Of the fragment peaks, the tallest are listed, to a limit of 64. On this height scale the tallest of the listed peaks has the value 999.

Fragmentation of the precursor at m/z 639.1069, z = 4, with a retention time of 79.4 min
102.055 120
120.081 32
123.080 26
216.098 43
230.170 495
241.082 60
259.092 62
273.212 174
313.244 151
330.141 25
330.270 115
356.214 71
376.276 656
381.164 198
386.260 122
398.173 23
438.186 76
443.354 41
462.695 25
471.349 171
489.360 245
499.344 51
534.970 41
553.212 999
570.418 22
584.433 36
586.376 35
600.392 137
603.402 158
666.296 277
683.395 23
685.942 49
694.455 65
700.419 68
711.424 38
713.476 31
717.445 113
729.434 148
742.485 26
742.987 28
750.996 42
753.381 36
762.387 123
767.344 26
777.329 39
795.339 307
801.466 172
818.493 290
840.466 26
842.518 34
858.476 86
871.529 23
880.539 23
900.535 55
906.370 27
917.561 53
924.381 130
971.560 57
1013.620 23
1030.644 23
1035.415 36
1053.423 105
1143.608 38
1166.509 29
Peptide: [TMT6plex]-C[Trioxidation]GDLEEELK[TMT6plex]IVTNNLK[TMT6plex] [90%]
Formula: C101[13C]12H192N23[15N]3O37S; Precursor mass error: +0.3 ppm; Matched intensity: 83%; Backbone bonds with an ion: 15 of 15; Species: Mus musculus
Marked peaks: 553.212: b3; 376.276: y1; 230.170: whole tag; 795.339: b5; 818.493: y5; 666.296: b4; 489.360: y2; 381.164: b1; 801.466: y5-NH3; 471.349: y2-H2O; 603.402: y3; 729.434: internal-EELK[TMT6plex]; 600.392: internal-ELK[TMT6plex]; 924.381: b6; 762.387: b9 2+; 102.055: immonium E; 717.445: y4; 1053.423: b7; 438.186: b2; 700.419: y4-NH3; 694.455: y8 2+; 259.092: internal-EE; 241.082: internal-EE-H2O; 900.535: y6-NH3; 917.561: y6; 685.942: y8-NH3 2+; 216.098: internal-TN; 750.996: y9 2+; 777.329: b5-H2O; 584.433: internal-LK[TMT6plex]I; 753.381: b9-H2O 2+; 1035.415: b7-H2O; 586.376: y3-NH3; 713.476: internal-ELK[TMT6plex]I; 1166.509: b8; 742.987: y9-NH3 2+ M+1; 906.370: b6-H2O; 742.485: y9-NH3 2+; 767.344: a5; 330.141: internal-TNN; 871.529: y11-NH3 2+; 1030.644: y7; 1013.620: y7-NH3; 570.418: internal-K[TMT6plex]IV

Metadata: The sample analysed here came from Mus musculus. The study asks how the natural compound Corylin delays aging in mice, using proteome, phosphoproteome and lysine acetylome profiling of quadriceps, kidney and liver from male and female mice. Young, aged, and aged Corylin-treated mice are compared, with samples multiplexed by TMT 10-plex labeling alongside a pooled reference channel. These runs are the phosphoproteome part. The proteins underwent trypsin digestion. The instrument in this experiment was Orbitrap Fusion Lumos.